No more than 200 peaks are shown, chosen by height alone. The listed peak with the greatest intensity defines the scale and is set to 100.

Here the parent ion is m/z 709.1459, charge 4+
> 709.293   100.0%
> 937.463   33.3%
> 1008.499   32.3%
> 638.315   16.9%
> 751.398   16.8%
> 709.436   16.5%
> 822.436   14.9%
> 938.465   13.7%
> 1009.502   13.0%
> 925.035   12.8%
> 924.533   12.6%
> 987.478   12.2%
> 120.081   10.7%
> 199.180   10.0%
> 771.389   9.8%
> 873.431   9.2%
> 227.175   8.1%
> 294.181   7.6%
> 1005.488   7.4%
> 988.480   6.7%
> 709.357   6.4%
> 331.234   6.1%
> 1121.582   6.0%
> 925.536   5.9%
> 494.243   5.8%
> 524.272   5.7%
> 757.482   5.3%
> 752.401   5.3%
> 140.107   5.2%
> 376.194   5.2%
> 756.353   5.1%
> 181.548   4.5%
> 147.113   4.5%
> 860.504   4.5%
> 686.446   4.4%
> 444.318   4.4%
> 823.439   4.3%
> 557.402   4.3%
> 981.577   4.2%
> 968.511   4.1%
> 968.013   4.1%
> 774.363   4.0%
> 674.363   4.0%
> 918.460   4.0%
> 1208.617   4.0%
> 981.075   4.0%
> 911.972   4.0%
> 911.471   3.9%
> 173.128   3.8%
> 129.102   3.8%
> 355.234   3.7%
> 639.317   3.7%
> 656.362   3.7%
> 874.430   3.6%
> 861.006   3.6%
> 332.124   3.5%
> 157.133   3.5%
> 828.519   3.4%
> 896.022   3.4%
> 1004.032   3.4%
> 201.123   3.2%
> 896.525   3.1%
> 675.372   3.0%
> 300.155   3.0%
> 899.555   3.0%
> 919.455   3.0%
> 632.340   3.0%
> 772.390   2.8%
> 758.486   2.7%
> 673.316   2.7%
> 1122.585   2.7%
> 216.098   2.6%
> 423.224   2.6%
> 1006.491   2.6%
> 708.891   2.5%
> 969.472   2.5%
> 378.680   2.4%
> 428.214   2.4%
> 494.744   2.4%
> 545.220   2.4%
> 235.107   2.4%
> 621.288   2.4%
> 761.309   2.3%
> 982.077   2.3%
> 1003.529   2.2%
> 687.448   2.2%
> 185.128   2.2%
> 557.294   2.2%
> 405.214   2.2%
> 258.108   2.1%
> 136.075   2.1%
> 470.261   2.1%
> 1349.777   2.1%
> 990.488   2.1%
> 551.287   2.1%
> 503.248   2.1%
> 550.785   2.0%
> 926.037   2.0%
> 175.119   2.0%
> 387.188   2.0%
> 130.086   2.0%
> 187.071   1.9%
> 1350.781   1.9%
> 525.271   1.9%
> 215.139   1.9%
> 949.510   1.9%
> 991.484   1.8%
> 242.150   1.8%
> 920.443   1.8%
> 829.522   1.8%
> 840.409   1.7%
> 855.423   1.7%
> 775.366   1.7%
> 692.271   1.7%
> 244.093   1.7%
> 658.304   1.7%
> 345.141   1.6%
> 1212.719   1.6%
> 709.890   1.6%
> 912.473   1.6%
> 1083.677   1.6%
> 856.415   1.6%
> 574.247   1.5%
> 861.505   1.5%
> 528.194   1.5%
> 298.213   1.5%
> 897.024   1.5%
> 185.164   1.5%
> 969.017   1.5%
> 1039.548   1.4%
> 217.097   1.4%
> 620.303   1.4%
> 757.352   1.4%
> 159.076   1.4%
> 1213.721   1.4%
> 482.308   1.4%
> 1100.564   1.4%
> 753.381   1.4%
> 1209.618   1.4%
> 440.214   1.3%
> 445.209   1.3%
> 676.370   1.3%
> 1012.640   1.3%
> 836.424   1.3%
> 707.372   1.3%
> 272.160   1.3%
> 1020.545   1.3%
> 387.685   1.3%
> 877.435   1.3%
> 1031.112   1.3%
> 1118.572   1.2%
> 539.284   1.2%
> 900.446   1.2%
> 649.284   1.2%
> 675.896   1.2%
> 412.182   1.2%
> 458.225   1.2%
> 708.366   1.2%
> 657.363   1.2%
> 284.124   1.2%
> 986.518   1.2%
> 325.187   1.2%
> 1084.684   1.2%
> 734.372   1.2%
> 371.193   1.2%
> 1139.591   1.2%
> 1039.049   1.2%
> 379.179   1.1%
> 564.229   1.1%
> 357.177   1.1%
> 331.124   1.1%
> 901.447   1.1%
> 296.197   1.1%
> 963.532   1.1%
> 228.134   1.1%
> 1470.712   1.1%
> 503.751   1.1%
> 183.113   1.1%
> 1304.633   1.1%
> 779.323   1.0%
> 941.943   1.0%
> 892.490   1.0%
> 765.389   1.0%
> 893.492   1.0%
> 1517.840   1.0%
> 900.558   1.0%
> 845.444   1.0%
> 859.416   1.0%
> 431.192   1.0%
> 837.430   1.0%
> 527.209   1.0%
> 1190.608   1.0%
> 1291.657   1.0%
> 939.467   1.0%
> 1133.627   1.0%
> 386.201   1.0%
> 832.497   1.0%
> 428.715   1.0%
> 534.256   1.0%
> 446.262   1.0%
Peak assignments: y1 (147.113); y2 (331.234); y3 (444.318); y4 (557.402); y5 (686.446); y6 (757.482); y7 (828.519); y8 (899.555); y9 (1012.640); y10 (1083.677); y11 (1212.719); y12 (1349.777); y16²⁺ (860.504); y17²⁺ (896.022); y18²⁺ (924.533); y19²⁺ (981.075); b5 (574.247); b6 (673.316); b7 (774.363); b7²⁺ (387.685); b8 (873.431); b9 (986.518); b18²⁺ (911.471); b19²⁺ (968.013); b20²⁺ (1003.529); b21²⁺ (1039.049); y1-H2O (129.102); y1-NH3 (130.086); b7-H2O (756.353); b7-H2O²⁺ (378.680); b8-H2O (855.423); b8-H2O²⁺ (428.214); internal AGV (228.134); internal IGA (242.150); b7-H2O²⁺+i (379.179); b8-H2O²⁺+i (428.715); y5+i (687.448); b7-H2O+i (757.352); y6+i (758.486); b7+i (775.366); y7+i (829.522); y16²⁺+i (861.006); y16²⁺+2i (861.505); b8+i (874.430); y17²⁺+i (896.525); y17²⁺+2i (897.024); y8+i (900.558); b18²⁺+i (911.972); b18²⁺+2i (912.473); y18²⁺+i (925.035); y18²⁺+2i (925.536); y18²⁺+3i (926.037); b19²⁺+i (968.511); b19²⁺+2i (969.017); y19²⁺+i (981.577); y19²⁺+2i (982.077); b20²⁺+i (1004.032); b21²⁺+i (1039.548); y10+i (1084.684); y11+i (1213.721); y12+i (1350.781)
Call: SKDDQVTVIGAGVTLHEALAAAELLK[Propionyl]K
Reliability: 90%
PTMs: propionylation on K26
Precursor mass error: -1.8 ppm
Backbone bonds with an ion: 19 of 26
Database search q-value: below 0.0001
Protein match: Transketolase (TKT, P29401)
Location: 498-524
Taxon: Homo sapiens
Neutral mass: 2832.554 Da

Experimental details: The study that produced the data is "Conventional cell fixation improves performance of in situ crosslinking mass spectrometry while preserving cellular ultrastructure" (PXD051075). The study's record names Escherichia coli and Homo sapiens. Sample conditions: strain: A549; material: cells; treatment: 4% formaldehyde fixation; dose: 1 mM labeling reagent; time: 30 min labeling; medium: Ham's F-12K with 10% FBS. The proteins were cleaved with trypsin. Acquisition: HCD on Orbitrap Eclipse.